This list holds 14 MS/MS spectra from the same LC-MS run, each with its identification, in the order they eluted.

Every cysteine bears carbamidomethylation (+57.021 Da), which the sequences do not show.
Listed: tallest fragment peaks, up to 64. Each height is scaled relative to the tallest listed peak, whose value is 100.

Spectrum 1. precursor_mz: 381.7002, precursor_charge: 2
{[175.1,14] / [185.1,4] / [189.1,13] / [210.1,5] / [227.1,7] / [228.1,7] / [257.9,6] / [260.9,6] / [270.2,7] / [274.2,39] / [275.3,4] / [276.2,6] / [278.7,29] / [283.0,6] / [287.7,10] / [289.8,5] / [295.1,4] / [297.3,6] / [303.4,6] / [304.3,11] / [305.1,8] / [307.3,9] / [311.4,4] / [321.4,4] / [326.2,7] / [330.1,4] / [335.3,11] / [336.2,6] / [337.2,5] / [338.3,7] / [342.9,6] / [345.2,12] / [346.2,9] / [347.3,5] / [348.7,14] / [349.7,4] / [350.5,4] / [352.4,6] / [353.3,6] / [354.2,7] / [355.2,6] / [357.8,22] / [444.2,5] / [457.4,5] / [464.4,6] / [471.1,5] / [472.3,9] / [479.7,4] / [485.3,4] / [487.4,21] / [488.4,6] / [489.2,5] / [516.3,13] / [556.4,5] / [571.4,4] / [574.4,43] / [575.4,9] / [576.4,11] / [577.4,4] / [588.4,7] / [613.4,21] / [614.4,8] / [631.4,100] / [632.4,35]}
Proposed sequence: MGSNVVR
Reliability: confident
Modified residues: none | Precursor error: +0.6 ppm | Explained intensity: 49% | Backbone bonds with an ion: 5 of 6 | Precursor neutral mass: 761.386 Da
Assignments: {"y1": 175.1, "y2": 274.2, "y4": 487.4, "y5": 574.4, "y5++": 287.7, "y6": 631.4, "b2": 189.1, "b3": 276.2, "b6": 588.4, "y5-H2O": 556.4, "y6-H2O": 613.4, "b5-NH3": 472.3, "y4 13C": 488.4, "y5 13C": 575.4, "y6 13C": 632.4}

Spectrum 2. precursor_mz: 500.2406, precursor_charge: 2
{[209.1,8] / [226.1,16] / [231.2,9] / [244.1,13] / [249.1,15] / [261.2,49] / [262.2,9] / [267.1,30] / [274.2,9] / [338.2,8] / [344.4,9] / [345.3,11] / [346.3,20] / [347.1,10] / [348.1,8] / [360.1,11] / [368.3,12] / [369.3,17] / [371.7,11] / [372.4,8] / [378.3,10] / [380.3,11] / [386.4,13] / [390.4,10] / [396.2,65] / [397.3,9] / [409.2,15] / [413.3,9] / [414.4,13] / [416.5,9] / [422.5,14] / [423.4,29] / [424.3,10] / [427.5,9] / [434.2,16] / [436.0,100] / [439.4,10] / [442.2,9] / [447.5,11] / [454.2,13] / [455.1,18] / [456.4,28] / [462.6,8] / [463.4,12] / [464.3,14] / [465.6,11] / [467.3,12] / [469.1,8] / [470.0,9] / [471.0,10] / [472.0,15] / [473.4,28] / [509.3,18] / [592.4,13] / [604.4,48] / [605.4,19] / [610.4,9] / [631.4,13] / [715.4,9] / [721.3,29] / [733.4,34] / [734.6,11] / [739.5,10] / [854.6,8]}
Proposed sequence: [Acetyl]-SHEITENK
Reliability: confident
Modified residues: acetylation on the N-terminus | Precursor error: -0.2 ppm | Explained intensity: 42% | Backbone bonds with an ion: 6 of 7 | Precursor neutral mass: 998.467 Da
Assignments: {"y2": 261.2, "y5": 604.4, "y6": 733.4, "y7++": 436.0, "b2": 267.1, "b3": 396.2, "b4": 509.3, "b5": 610.4, "y3-H2O": 372.4, "y6-H2O": 715.4, "b2-H2O": 249.1, "b5-H2O": 592.4, "a3": 368.3, "b3 13C": 397.3, "y5 13C": 605.4, "y6 13C": 734.6}

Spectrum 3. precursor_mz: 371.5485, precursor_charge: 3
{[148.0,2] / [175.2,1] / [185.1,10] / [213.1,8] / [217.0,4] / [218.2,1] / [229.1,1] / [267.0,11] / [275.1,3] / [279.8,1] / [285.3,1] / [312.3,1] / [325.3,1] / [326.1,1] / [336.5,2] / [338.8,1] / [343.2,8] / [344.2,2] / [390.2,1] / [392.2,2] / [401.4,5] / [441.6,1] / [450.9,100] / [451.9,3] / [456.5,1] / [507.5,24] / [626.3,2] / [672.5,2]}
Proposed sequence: VLVENPADKK
Reliability: confident
Modified residues: none | Precursor error: -0.0 ppm | Explained intensity: 75% | Backbone bonds with an ion: 4 of 9 | Precursor neutral mass: 1111.624 Da
Assignments: {"y2": 275.1, "y7++": 401.4, "y8++": 450.9, "y9++": 507.5, "b2": 213.1, "a2": 185.1}

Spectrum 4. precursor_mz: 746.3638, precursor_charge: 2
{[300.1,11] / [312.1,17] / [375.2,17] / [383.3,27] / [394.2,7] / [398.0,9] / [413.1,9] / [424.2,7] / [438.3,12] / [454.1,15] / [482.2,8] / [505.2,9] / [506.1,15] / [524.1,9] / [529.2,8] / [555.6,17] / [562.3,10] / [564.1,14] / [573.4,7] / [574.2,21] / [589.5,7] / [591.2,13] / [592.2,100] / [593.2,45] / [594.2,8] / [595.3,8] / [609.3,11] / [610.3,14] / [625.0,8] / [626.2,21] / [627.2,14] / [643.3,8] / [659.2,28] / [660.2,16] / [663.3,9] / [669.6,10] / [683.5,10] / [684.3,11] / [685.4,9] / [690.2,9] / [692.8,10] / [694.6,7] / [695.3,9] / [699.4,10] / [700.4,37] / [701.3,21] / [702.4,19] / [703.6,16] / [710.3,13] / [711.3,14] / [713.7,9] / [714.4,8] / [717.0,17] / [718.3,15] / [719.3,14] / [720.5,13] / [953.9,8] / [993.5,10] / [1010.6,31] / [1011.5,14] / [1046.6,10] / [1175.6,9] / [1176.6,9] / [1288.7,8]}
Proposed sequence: [Gln->pyro-Glu]-QEAAVGNHQQELGK
Reliability: confident
Modified residues: cyclisation to pyroglutamate on the N-terminus | Precursor error: +1.1 ppm | Explained intensity: 22% | Backbone bonds with an ion: 7 of 13 | Precursor neutral mass: 1490.713 Da
Assignments: {"y5": 574.2, "y9": 1010.6, "y10++": 555.6, "b3": 312.1, "b4": 383.3, "b5": 482.2, "b10": 1046.6, "b11": 1175.6, "b12": 1288.7, "y3-NH3": 300.1, "y6-H2O": 684.3, "y9-NH3": 993.5, "a5": 454.1, "y9 13C": 1011.5}

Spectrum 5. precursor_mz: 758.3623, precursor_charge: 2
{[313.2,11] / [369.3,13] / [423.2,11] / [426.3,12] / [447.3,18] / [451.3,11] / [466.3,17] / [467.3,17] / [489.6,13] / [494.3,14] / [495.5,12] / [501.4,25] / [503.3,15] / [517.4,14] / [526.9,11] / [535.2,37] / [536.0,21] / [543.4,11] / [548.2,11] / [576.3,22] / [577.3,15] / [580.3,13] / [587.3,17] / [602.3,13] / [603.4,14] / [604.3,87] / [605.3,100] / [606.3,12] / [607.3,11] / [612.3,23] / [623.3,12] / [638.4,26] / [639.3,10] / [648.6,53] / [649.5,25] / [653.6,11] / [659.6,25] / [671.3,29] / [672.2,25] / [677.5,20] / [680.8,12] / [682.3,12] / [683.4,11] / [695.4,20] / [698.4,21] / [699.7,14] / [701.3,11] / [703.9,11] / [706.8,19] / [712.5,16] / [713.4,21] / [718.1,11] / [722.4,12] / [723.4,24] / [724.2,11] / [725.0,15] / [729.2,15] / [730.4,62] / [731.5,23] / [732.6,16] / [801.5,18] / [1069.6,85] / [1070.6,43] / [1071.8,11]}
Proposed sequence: YGPEPGNAAGTPAASR
Reliability: probable
Modified residues: none | Precursor error: -0.9 ppm | Explained intensity: 30% | Backbone bonds with an ion: 6 of 15 | Precursor neutral mass: 1514.710 Da
Assignments: {"y5": 501.4, "y6": 602.3, "y8": 730.4, "y9": 801.5, "y12": 1069.6, "y12++": 535.2, "y14++": 648.6, "b4": 447.3, "y8-H2O": 712.5, "b7-NH3": 698.4, "y8 13C": 731.5, "y12 13C": 1070.6}

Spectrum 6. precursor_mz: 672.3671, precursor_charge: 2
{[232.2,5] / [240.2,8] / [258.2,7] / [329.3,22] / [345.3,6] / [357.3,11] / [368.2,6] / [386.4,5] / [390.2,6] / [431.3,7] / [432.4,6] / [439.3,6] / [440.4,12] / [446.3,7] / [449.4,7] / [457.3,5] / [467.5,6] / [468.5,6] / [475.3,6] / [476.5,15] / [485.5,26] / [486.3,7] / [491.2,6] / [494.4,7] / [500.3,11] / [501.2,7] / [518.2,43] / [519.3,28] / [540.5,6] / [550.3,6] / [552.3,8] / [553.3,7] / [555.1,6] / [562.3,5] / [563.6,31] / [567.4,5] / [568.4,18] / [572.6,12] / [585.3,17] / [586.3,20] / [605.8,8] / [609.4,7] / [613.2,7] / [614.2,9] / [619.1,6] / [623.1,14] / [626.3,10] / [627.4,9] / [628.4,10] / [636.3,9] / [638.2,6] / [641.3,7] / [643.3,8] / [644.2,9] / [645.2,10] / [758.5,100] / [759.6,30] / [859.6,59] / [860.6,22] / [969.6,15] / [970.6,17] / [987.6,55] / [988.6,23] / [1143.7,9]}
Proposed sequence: VTGVQTPTNTIGR
Reliability: confident
Modified residues: none | Precursor error: -0.6 ppm | Explained intensity: 59% | Backbone bonds with an ion: 9 of 12 | Precursor neutral mass: 1342.720 Da
Assignments: {"y2": 232.2, "y3": 345.3, "y4": 446.3, "y7": 758.5, "y8": 859.6, "y9": 987.6, "y9++": 494.4, "y11": 1143.7, "y11++": 572.6, "y12++": 623.1, "b3": 258.2, "b4": 357.3, "b6": 586.3, "y9-H2O": 969.6, "y9-NH3": 970.6, "y11-H2O++": 563.6, "b3-H2O": 240.2, "b6-H2O": 568.4, "a4": 329.3, "a5": 457.3, "b5 or y9-H2O++": 485.5, "y7 13C": 759.6, "y8 13C": 860.6, "y9 13C": 988.6}

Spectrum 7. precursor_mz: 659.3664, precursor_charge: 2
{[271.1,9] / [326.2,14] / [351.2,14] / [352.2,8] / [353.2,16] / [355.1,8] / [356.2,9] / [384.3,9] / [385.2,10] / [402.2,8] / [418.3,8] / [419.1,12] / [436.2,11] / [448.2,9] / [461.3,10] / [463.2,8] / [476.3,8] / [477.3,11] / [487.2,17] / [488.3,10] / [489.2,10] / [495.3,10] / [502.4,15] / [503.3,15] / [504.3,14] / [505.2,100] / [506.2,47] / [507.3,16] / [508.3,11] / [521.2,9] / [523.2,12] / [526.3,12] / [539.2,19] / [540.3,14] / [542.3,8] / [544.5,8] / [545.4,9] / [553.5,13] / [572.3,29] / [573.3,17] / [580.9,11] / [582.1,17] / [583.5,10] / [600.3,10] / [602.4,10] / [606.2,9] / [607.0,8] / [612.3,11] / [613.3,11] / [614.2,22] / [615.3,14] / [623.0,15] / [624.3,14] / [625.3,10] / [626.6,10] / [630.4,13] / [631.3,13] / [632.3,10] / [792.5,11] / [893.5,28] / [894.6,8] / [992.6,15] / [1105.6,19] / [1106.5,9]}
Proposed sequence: VIIVTSDENSLK
Reliability: confident
Modified residues: none | Precursor error: -0.4 ppm | Explained intensity: 22% | Backbone bonds with an ion: 6 of 11 | Precursor neutral mass: 1316.718 Da
Assignments: {"y4": 461.3, "y6++": 353.2, "y7": 792.5, "y8": 893.5, "y9": 992.6, "y10": 1105.6, "y10++": 553.5, "b3": 326.2, "b5": 526.3, "b6": 613.3, "y5-H2O": 572.3, "y8 13C": 894.6, "y10 13C": 1106.5}

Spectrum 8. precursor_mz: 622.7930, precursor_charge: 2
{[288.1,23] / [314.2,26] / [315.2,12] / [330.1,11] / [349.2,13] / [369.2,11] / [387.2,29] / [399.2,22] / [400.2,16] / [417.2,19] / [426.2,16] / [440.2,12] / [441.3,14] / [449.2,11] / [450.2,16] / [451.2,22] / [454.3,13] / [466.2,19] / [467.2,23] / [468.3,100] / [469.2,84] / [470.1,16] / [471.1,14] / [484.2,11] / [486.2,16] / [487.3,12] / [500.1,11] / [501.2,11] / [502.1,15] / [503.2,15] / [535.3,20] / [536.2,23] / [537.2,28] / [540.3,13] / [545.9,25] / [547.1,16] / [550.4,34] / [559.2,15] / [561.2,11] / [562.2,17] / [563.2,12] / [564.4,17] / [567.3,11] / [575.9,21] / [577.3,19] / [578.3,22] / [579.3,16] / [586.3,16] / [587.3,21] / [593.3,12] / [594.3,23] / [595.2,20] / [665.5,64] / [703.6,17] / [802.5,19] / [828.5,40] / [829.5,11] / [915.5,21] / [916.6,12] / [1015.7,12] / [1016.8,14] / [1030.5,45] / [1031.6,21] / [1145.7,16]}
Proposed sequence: VDDSYDYVLR
Reliability: confident
Modified residues: none | Precursor error: -0.5 ppm | Explained intensity: 29% | Backbone bonds with an ion: 8 of 9 | Precursor neutral mass: 1243.571 Da
Assignments: {"y2": 288.1, "y3": 387.2, "y4": 550.4, "y5": 665.5, "y6": 828.5, "y7": 915.5, "y8": 1030.5, "y9": 1145.7, "b3": 330.1, "b4": 417.2, "b4-H2O": 399.2, "b5-H2O": 562.2, "y6 13C": 829.5, "y7 13C": 916.6, "y8 13C": 1031.6}

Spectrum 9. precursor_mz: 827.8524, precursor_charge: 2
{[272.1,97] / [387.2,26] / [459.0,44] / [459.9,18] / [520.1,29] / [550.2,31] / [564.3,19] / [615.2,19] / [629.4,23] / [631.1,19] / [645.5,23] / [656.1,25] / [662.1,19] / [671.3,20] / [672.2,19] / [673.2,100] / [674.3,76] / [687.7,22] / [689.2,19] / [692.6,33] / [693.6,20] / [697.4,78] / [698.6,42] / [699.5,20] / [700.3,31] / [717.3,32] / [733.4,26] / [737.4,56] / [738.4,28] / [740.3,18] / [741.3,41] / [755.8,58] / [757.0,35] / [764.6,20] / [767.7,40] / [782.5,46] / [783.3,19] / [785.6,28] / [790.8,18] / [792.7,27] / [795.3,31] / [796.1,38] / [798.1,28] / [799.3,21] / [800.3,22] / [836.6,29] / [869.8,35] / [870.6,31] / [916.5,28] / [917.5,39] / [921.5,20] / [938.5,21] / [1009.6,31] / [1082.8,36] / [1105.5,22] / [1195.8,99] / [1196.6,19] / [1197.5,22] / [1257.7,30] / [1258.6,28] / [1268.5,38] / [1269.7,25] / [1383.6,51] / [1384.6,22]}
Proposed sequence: NDGDEDAIQFYDPR
Reliability: probable
Modified residues: none | Precursor error: -0.3 ppm | Explained intensity: 23% | Backbone bonds with an ion: 6 of 13 | Precursor neutral mass: 1653.690 Da
Assignments: {"y2": 272.1, "y3": 387.2, "y4": 550.2, "y5": 697.4, "y7": 938.5, "y8": 1009.6, "b7": 717.3, "b10": 1105.5, "b11": 1268.5, "b12": 1383.6, "y7-NH3": 921.5, "a7": 689.2, "b12 13C": 1384.6}

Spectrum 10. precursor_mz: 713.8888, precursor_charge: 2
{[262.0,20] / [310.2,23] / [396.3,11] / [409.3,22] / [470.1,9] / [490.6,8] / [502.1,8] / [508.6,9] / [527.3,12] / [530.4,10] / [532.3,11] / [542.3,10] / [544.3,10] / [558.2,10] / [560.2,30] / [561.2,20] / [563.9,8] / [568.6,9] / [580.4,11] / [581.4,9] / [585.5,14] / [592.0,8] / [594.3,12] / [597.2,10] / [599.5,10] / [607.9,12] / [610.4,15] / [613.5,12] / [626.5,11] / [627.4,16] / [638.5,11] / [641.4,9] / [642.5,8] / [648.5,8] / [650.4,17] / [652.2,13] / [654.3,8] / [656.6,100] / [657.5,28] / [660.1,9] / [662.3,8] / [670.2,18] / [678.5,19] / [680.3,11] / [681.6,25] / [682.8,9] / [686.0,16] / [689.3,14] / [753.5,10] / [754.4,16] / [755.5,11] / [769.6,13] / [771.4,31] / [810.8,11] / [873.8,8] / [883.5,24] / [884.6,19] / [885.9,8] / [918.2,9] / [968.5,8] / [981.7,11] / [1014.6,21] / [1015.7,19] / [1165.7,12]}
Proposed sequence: GGLGQMNIPILADK
Reliability: probable
Modified residues: none | Precursor error: -1.4 ppm | Explained intensity: 35% | Backbone bonds with an ion: 6 of 13 | Precursor neutral mass: 1425.763 Da
Assignments: {"y2": 262.0, "y6": 656.6, "y7": 769.6, "y8": 883.5, "y9": 1014.6, "b6": 544.3, "b8": 771.4, "b10": 981.7, "b12": 1165.7, "b5-NH3": 396.3, "b6-NH3": 527.3, "b7-NH3": 641.4, "b8-H2O": 753.5, "b8-NH3": 754.4, "y6 13C": 657.5}

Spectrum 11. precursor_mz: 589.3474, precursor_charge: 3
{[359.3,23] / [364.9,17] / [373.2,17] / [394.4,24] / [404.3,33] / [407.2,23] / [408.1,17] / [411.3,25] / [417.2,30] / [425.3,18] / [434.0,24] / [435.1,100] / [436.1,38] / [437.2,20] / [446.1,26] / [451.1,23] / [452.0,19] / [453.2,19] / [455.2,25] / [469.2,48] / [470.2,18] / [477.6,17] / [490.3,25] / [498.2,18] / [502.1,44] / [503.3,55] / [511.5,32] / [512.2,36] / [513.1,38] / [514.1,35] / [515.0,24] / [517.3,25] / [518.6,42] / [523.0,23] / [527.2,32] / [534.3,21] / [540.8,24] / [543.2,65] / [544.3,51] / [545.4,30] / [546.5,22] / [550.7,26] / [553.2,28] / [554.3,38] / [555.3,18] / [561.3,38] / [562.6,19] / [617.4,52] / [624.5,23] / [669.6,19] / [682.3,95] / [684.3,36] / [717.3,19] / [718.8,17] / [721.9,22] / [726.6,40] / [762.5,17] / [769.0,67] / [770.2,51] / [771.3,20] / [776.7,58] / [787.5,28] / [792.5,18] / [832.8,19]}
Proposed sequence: IIANLVNQLGINVTQR
Reliability: confident
Modified residues: none | Precursor error: -0.4 ppm | Explained intensity: 19% | Backbone bonds with an ion: 6 of 15 | Precursor neutral mass: 1765.020 Da
Assignments: {"y3": 404.3, "y4": 503.3, "y5": 617.4, "y7": 787.5, "y8++": 451.1, "b6": 624.5, "b8++": 434.0, "b9++": 490.3, "b13++": 682.3, "b4-H2O or y7++": 394.4}

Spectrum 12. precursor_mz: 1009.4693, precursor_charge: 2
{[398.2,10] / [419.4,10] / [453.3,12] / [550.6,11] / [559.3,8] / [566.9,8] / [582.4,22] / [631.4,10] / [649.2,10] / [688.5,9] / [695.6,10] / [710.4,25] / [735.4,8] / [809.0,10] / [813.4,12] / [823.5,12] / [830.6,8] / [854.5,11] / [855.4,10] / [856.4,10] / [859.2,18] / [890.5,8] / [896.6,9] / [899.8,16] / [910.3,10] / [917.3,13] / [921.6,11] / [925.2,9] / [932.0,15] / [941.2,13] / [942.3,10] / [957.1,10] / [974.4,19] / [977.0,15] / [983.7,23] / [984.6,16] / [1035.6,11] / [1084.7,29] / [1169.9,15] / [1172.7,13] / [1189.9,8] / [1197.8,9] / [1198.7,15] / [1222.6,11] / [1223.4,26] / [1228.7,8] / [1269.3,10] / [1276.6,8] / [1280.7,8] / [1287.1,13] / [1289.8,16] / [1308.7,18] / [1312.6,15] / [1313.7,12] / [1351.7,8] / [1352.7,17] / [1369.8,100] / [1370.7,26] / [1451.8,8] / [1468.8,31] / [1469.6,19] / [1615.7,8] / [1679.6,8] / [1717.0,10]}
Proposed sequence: MAVTFVGNNTCIQEMFR
Reliability: confident
Modified residues: only the fixed ones | Precursor error: +1.0 ppm | Explained intensity: 49% | Backbone bonds with an ion: 11 of 16 | Precursor neutral mass: 2016.924 Da
Assignments: {"y3": 453.3, "y4": 582.4, "y5": 710.4, "y6": 823.5, "y7": 983.7, "y8": 1084.7, "y9": 1198.7, "y11": 1369.8, "y12": 1468.8, "y13": 1615.7, "y14": 1717.0, "y14++": 859.2, "b10": 1035.6, "b12": 1308.7, "y11-H2O": 1351.7, "y11-NH3": 1352.7, "y12-NH3": 1451.8, "b6-H2O": 631.4, "b7-H2O": 688.5, "a12": 1280.7, "y7 13C": 984.6, "y11 13C": 1370.7, "y12 13C": 1469.6}

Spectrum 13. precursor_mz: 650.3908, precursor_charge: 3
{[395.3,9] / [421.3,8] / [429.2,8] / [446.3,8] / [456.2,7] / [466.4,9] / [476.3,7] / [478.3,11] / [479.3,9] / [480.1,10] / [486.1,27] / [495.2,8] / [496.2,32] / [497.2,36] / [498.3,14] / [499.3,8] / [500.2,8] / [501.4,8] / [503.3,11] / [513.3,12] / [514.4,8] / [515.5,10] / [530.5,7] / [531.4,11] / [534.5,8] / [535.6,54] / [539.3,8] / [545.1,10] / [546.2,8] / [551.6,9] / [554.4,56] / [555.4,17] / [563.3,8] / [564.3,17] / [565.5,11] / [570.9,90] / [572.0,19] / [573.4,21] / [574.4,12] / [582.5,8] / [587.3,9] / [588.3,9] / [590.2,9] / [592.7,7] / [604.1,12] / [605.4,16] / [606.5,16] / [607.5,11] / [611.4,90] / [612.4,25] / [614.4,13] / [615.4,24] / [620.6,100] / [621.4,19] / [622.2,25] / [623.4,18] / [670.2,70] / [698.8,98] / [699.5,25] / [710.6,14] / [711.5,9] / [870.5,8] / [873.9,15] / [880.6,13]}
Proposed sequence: HIVAEPPLLVAVVGPPGVGK
Reliability: probable
Modified residues: none | Precursor error: -0.2 ppm | Explained intensity: 52% | Backbone bonds with an ion: 8 of 19 | Precursor neutral mass: 1948.151 Da
Assignments: {"y6": 554.4, "y7": 611.4, "y8": 710.6, "y10": 880.6, "b4": 421.3, "b9++": 486.1, "b10++": 535.6, "b11++": 570.9, "b12++": 620.6, "b13++": 670.2, "b14++": 698.8, "b18++": 873.9, "y6 13C": 555.4, "y7 13C": 612.4}

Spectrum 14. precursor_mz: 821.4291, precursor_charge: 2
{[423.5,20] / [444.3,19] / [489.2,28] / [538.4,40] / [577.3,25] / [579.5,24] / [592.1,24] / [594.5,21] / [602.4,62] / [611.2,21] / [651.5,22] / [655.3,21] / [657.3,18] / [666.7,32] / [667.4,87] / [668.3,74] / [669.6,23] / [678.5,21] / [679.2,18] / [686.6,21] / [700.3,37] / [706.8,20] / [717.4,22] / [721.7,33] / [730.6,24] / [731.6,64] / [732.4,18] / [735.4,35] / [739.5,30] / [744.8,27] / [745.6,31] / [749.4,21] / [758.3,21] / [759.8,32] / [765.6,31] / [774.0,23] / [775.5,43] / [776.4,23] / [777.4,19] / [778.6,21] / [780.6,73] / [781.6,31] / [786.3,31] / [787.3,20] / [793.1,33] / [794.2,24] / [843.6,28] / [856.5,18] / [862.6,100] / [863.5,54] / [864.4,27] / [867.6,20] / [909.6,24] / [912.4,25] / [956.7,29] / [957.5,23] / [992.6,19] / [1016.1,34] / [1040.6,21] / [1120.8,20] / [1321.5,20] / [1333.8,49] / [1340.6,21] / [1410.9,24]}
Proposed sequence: TEEYYLLQSLVAGR
Reliability: probable
Modified residues: none | Precursor error: +1.6 ppm | Explained intensity: 13% | Backbone bonds with an ion: 5 of 13 | Precursor neutral mass: 1640.844 Da
Assignments: {"y6": 602.4, "y7": 730.6, "y8": 843.6, "y9": 956.7, "b5": 686.6, "b7": 912.4, "b8": 1040.6, "b12": 1410.9, "y9 13C": 957.5}

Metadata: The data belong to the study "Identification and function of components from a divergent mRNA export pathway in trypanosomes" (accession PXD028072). Source organism: Trypanosoma cruzi Dm28c. Sample details: strain: Dm28c; treatment: pull-down bait TceIF4AIII. Cleaved with trypsin. Mass spectrometer: LTQ Orbitrap XL ETD. Fragment tolerance: 0.5 m/z.